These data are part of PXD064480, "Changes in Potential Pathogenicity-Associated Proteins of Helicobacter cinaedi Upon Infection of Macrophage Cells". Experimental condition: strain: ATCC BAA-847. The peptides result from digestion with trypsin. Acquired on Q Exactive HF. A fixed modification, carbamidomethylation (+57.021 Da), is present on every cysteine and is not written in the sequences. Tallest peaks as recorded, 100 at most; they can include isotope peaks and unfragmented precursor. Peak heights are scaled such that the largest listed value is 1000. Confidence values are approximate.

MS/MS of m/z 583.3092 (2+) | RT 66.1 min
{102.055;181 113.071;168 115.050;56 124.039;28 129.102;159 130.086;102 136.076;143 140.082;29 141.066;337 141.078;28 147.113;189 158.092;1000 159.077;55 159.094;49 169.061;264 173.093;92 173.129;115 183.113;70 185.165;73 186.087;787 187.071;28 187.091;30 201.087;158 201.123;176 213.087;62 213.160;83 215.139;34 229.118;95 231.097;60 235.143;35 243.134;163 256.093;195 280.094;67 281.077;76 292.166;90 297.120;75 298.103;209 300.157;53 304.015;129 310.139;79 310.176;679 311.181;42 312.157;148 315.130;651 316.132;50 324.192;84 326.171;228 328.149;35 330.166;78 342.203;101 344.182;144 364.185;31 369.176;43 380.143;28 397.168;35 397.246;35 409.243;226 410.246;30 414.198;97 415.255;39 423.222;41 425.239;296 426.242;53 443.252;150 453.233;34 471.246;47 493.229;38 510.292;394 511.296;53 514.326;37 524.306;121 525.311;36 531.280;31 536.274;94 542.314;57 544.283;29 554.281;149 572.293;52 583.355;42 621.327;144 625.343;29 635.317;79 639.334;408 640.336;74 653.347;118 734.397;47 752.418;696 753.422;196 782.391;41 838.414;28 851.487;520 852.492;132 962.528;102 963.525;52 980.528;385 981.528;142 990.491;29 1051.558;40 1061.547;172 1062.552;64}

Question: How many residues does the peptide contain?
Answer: 10 residues.

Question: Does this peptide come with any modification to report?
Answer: None to report.

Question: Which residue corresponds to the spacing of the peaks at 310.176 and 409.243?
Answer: Gap of 99.067 observed, consistent with residue mass 99.068 for valine (V).

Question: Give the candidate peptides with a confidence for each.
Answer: NAEVLETVYK
Confidence: almost certain, 99%

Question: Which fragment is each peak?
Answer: a2 158.092; b2 186.087; y6 752.418; y2 310.176; b3 315.130; y7 851.487; y5 639.334; y4 510.292; y8 980.528; b2-NH3 169.061; internal-LET-H2O 326.171; y3 409.243; b3-NH3 298.103; y6 13C 753.422; y1 147.113; E immonium 102.055; internal-TV 201.123; internal-LE 243.134; y1-H2O 129.102; internal-AE 201.087; internal-VLET 443.252; internal-ETV-H2O 312.157; internal-LET 344.182; y5-H2O 621.327; Y immonium 136.076; y8 13C 981.528; y7 13C 852.492; internal-TV-CO 173.129; y1-NH3 130.086; y8-H2O 962.528; internal-EVL 342.203; b4 414.198; internal-EV 229.118; internal-AE-CO 173.093; y2-H2O 292.166; internal-EVL-H2O 324.192; internal-VL 213.160; internal-ETV 330.166; b3-H2O 297.120; y5 13C 640.336; internal-VL-CO 185.165; internal-TV-H2O 183.113; internal-ET-H2O 213.087; internal-ET 231.097; y4 13C 511.296; internal-AEV 300.157; y8-H2O 13C 963.525; b3 13C 316.132; a2 13C 159.094; internal-EVLE 471.246; y2 13C 311.181; y9 1051.558; internal-ETVY 493.229; b4-NH3 397.168; internal-LE-CO 215.139; internal-TVY 364.185; y3 13C 410.246; b2 13C 187.091

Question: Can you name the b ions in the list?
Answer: b2, b3 and b4.

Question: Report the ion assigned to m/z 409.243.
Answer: The m/z 409.243 peak is y3, meaning the last 3 residues (VYK), charge 1+.

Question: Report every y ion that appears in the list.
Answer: y1, y2, y3, y4, y5, y6, y7, y8 and y9.